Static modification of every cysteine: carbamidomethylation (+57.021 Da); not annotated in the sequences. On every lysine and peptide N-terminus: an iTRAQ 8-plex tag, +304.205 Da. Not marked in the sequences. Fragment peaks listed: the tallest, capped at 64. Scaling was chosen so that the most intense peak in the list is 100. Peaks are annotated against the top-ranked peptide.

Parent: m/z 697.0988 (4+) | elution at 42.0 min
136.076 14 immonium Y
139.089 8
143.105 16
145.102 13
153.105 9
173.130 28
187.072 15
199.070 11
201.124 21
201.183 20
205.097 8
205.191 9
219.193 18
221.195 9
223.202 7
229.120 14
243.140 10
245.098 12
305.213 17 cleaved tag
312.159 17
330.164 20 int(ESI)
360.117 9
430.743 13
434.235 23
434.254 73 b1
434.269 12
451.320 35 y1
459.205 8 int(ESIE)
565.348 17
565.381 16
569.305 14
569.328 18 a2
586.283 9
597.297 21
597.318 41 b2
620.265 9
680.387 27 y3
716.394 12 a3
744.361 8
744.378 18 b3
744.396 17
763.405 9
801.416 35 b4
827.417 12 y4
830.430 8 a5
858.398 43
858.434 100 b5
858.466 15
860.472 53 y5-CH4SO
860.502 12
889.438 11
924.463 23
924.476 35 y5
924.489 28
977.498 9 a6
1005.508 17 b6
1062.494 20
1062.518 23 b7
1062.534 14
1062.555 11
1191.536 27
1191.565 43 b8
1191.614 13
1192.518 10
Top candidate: EYFGGFGEVESIELPM[+15.9949]DNK, 99%
Explained intensity: 49% | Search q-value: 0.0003 | Source protein: RRM domain-containing protein (HNRNPD, A0ABI7Z1L1) | Position in protein: 401-419

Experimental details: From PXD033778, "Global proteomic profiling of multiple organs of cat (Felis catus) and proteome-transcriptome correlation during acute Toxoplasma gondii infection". Sample species: Felis catus. Recorded for this sample: time: 7 days post-infection. Digested with trypsin. The instrument in this experiment was TripleTOF 5600.